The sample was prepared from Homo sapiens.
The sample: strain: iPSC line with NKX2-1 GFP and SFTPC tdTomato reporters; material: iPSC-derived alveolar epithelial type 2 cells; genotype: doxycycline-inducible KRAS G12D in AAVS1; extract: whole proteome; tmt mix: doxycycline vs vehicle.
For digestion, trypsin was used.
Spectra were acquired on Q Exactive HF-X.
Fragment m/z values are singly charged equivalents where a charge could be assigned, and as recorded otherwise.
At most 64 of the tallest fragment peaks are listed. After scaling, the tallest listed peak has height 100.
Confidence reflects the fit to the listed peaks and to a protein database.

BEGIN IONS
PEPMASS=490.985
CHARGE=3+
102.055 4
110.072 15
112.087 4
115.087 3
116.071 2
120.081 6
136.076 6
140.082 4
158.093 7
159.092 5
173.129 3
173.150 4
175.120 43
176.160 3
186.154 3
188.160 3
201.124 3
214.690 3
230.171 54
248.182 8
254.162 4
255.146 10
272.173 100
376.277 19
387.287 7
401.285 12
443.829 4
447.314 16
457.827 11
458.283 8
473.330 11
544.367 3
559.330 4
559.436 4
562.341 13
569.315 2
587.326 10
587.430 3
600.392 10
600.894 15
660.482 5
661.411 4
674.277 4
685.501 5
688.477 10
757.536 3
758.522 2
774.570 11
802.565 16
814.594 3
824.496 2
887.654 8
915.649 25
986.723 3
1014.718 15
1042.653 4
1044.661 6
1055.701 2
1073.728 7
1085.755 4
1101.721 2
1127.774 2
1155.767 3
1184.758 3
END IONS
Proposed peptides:
- (+229.16)-K(+229.16)TLGDLIPR: 0.95
Modified residues: a TMT 6/10/11-plex tag on the N-terminus and a TMT 6/10/11-plex tag on K1
Molecular formula: C61[13C]8H121N15[15N]2O17
Explained intensity: 44%
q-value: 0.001
From protein: Cyclin-dependent kinase-like 1 (CDKL1, Q00532)
Order not shown by the fragments: G4-I7
Fragment assignments:
- 175.120: y1
- 272.173: y2
- 587.430: b1
- 688.477: b2
- 401.285: b3(2+)
- 600.392: b7(2+)
- 158.093: y1-NH3
- 254.162: y2-H2O
- 255.146: y2-NH3
- 559.436: a1
- 660.482: a2
- 112.087: imm R-NH3
- 230.171: whole tag